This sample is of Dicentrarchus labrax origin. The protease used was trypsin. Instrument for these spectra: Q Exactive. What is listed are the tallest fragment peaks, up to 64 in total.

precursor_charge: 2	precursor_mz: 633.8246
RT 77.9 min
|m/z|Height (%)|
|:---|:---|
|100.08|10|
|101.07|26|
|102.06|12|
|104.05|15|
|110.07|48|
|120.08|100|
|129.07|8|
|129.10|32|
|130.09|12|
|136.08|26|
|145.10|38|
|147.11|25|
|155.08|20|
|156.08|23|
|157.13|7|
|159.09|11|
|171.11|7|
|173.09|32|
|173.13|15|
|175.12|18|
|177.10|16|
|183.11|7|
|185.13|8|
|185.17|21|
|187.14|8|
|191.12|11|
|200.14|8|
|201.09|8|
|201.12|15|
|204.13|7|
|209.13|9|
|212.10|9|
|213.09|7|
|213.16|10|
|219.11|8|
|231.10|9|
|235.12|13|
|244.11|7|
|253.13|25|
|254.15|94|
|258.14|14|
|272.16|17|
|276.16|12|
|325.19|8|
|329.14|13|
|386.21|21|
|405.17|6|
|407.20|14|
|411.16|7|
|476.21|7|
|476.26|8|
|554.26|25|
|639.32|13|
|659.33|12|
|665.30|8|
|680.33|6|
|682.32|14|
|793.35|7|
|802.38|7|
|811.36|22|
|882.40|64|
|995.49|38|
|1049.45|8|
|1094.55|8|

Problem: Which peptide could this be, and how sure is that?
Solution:
- ATVLAEQFMEK (prob. 99%)

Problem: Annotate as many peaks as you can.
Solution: {"101.07": "immonium Q", "102.06": "immonium E", "104.05": "immonium M", "120.08": "immonium F", "129.10": "y_1-H2O", "130.09": "y_1-NH3", "145.10": "a_2", "147.11": "y_1", "155.08": "b_2-H2O", "157.13": "internal LA-CO", "173.09": "b_2", "173.13": "internal TV-CO", "183.11": "internal TV-H2O", "185.13": "internal LA", "185.17": "internal VL-CO", "201.09": "internal AE", "201.12": "internal TV", "213.16": "internal VL", "254.15": "b_3-H2O", "258.14": "y_2-H2O", "272.16": "b_3", "276.16": "y_2", "329.14": "internal AEQ", "405.17": "internal EQF", "407.20": "y_3", "476.21": "internal AEQF", "554.26": "y_4", "665.30": "y_5-NH3", "682.32": "y_5", "793.35": "y_6-H2O", "811.36": "y_6", "882.40": "y_7", "995.49": "y_8", "1094.55": "y_9"}

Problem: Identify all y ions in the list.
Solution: y1, y2, y3, y4, y5, y6, y7, y8 and y9.